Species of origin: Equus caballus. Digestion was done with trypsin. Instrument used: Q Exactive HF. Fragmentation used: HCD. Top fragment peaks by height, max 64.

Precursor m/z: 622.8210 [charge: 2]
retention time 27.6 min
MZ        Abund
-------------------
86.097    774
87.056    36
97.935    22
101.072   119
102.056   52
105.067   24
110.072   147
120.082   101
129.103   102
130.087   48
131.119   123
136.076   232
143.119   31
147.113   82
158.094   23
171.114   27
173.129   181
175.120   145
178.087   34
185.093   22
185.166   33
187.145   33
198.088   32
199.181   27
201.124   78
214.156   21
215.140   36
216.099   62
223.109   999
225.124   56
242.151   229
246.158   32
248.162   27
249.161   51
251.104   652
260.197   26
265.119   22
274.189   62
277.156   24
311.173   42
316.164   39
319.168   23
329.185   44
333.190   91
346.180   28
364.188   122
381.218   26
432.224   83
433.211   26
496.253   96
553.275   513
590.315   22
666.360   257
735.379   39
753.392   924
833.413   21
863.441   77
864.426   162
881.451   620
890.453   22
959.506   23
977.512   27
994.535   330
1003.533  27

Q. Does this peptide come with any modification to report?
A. Nope.

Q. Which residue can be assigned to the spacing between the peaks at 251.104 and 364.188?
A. A residue mass of 113.084, that of leucine or isoleucine (L/I), matches the observed gap of 113.084.

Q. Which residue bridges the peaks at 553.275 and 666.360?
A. Difference 113.085, in line with leucine or isoleucine (L/I) (residue mass 113.084).

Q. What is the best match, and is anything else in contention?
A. SYLQSLGYSAR [99%]

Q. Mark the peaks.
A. a2 = 223.109, y7 = 753.392, imm. L/I = 86.097, b2 = 251.104, y8 = 881.451, y5 = 553.275, y9 = 994.535, y6 = 666.360, imm. Y = 136.076, int. LQ = 242.151, int. SL-CO = 173.129, y8-NH3 = 864.426, y1 = 175.120, b3 = 364.188, imm. Q = 101.072, y4 = 496.253, y3 = 333.190, y8-H2O²⁺ = 432.224, int. SL = 201.124, y8-H2O = 863.441, int. QS = 216.099, int. YL-CO = 249.161, int. LQS = 329.185, int. LQS-H2O = 311.173, y7-H2O = 735.379, y3-NH3 = 316.164, y2 = 246.158, int. QS-H2O = 198.088, int. LG-CO = 143.119, b3-H2O = 346.180, y9-NH3 = 977.512, int. LG = 171.114, int. YL = 277.156, y1-NH3 = 158.094, int. LQ-CO = 214.156

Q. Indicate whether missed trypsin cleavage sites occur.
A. No site was missed.

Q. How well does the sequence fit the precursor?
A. The error is +6.2 ppm relative to the theoretical m/z of 622.8171.